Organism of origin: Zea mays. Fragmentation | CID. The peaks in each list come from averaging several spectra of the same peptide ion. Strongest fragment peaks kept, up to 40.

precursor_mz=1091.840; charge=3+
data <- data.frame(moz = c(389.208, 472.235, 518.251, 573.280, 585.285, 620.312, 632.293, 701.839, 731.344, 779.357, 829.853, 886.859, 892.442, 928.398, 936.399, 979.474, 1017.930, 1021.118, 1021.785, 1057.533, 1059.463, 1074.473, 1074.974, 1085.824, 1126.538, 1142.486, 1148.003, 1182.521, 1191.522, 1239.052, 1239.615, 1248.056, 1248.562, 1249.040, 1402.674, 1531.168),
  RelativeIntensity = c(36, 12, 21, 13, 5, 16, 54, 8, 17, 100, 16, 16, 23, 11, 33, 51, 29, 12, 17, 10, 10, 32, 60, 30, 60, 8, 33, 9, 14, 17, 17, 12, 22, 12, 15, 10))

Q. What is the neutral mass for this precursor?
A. 3272.498 Da, where the mass equals 3 times (m/z − 1.00728).

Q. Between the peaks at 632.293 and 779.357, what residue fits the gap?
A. The peaks are 147.064 apart, matching phenylalanine (F) with residue mass 147.068.

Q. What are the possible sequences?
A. VLSGDTGTPYHPDADMDVYIFSLFNENQK, probability 99%

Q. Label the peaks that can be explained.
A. 389.208 [y3] | 518.251 [y4] | 632.293 [y5] | 779.357 [y6] | 892.442 [y7] | 979.474 [y8] | 1126.538 [y9] | 1239.615 [y10] | 620.312 [y10(2+)] | 1402.674 [y11] | 701.839 [y11(2+)] | 1531.168 [y27(2+)] | 1021.118 [y27(3+)] | 472.235 [b5] | 573.280 [b6] | 731.344 [b8] | 886.859 [b17(2+)] | 936.399 [b18(2+)] | 1017.930 [b19(2+)] | 1074.473 [b20(2+)] | 1148.003 [b21(2+)] | 1191.522 [b22(2+)] | 1248.056 [b23(2+)] | 1182.521 [b22-H2O(2+)] | 1239.052 [b23-H2O(2+)] | 1085.824 [p-H2O(3+)] | 1074.974 [b20(2+)+i] | 1248.562 [b23(2+)+i]